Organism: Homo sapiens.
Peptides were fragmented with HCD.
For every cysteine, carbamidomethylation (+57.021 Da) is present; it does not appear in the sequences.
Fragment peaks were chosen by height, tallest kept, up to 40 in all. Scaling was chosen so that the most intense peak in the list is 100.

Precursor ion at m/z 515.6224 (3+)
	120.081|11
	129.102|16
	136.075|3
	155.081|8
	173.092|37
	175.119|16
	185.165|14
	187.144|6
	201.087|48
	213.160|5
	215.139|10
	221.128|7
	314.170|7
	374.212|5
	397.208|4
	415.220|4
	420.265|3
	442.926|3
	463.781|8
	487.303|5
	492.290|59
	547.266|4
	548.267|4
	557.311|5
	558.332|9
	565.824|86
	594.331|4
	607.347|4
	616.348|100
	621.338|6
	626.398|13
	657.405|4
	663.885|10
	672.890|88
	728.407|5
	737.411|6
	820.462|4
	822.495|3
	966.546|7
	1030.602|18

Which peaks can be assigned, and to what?
175.119  y1 +R
626.398  y5
420.265  y7 2+ +GR
463.781  y8 2+ +S
492.290  y9 2+ +G
565.824  y10 2+ +F
616.348  y11 2+ +T
672.890  y12 2+ +L
737.411  y13 2+ +E
201.087  b2 +AE
314.170  b3 +L
415.220  b4 +T
822.495  y7-NH3
966.546  y9-NH3
557.311  y10-NH3 2+
607.347  y11-H2O 2+
663.885  y12-H2O 2+
728.407  y13-H2O 2+
397.208  b4-H2O
173.092  a2
187.144  int. LT-CO
215.139  int. LT
120.081  immonium F

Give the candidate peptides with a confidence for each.
AELTFGSGRPQLLR
Confidence: 0.99